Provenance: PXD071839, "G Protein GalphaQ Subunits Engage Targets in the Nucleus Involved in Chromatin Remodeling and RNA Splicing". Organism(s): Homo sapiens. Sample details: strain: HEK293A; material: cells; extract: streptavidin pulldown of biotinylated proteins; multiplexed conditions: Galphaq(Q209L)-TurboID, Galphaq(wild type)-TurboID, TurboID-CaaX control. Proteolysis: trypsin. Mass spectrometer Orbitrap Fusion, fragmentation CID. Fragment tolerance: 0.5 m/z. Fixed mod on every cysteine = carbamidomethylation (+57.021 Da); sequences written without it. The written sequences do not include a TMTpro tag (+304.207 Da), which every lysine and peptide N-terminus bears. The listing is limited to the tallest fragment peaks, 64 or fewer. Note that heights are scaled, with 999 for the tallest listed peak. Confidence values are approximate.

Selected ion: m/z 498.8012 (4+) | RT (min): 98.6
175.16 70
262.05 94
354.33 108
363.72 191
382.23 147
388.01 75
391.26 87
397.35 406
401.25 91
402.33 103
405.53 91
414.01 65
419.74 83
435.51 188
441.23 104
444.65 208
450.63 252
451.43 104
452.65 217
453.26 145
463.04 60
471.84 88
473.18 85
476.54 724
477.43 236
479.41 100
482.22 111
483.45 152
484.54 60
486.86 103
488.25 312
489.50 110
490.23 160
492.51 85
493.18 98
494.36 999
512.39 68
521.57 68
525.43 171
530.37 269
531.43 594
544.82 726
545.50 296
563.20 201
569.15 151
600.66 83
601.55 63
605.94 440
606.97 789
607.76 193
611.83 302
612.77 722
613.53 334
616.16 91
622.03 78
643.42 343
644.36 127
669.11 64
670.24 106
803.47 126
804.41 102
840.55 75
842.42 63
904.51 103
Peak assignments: 175.16: y1 +R, 401.25: y3 +LL, 530.37: y4 +E, 643.42: y5 +L, 803.47: y6 +C, 402.33: y6^2+, 904.51: y7 +T, 452.65: y7^2+, 521.57: y8^2+ +H, 476.54: b3^2+ +KTL, 544.82: b4^2+ +H, 397.35: b5^3+ +T, 488.25: b7^3+ +CL, 531.43: b8^3+ +E, 606.97: b10^3+ +LL, 494.36: parent-18^4+, 644.36: y5 M+1
Match: KTLHTCLELLR
Assignment confidence: confident
Monoisotopic mass: 1991.1847 Da | Precursor error: -4.5 ppm | Explained intensity: 46% | Cleavages seen: 7 of 10 | Observed mass: 1991.176 Da | Stretches of unproven order: K1-L3